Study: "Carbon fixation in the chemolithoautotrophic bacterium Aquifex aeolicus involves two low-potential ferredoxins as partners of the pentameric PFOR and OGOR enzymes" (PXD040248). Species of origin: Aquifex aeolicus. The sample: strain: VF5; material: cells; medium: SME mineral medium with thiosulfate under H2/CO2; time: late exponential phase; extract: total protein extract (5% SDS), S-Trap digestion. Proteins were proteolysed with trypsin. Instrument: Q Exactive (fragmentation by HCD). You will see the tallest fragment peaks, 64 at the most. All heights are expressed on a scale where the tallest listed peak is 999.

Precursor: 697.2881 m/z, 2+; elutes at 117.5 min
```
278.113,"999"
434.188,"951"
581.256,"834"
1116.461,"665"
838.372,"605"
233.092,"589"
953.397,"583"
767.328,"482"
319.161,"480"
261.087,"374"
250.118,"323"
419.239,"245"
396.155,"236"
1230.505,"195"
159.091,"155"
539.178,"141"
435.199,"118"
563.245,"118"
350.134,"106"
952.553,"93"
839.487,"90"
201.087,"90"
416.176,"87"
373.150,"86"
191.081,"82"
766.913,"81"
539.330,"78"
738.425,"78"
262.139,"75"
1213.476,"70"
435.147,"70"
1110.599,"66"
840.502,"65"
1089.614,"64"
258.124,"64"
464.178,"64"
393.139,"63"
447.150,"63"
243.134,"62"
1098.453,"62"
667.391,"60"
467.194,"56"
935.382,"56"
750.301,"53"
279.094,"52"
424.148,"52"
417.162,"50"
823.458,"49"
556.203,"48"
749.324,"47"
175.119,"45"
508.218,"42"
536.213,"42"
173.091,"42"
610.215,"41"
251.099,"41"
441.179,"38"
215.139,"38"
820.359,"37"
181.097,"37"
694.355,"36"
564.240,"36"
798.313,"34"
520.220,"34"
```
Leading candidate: YNYDAWFN(+0.98)GDK
Confidence in the match: 0.99
PTMs: deamidation on N8
Formula: C65H80N14O21
Theoretical neutral mass: 1392.5622 Da
Intensity explained: 75%
Bond coverage: 9 of 10
Protein: Flavocytochrome C sulfide dehydrogenase (dhsU, O66598)
Location: 148-158
Ions assigned: [(159.091, "Imm-W"), (250.118, "a(2)"), (258.124, "AW internal"), (261.087, "b(2)-NH3"), (262.139, "y(2)"), (278.113, "b(2)"), (319.161, "y(3)"), (350.134, "YDA internal"), (373.150, "DAW internal"), (393.139, "NYD internal"), (416.176, "y(4)-H2O"), (417.162, "y(4)-NH3"), (424.148, "b(3)-NH3"), (434.188, "y(4)"), (435.147, "FN(+0.98)GD internal"), (441.179, "b(3)"), (464.178, "NYDA internal"), (520.220, "DAWF internal"), (536.213, "YDAW internal"), (539.178, "b(4)-NH3"), (556.203, "b(4)"), (563.245, "y(5)-H2O"), (581.256, "y(5)"), (610.215, "b(5)-NH3"), (749.324, "y(6)-H2O"), (750.301, "y(6)-NH3"), (767.328, "y(6)"), (820.359, "y(7)-H2O"), (838.372, "y(7)"), (935.382, "y(8)-H2O"), (953.397, "y(8)"), (1098.453, "y(9)-H2O"), (1116.461, "y(9)"), (1213.476, "y(10)-NH3"), (1230.505, "y(10)")]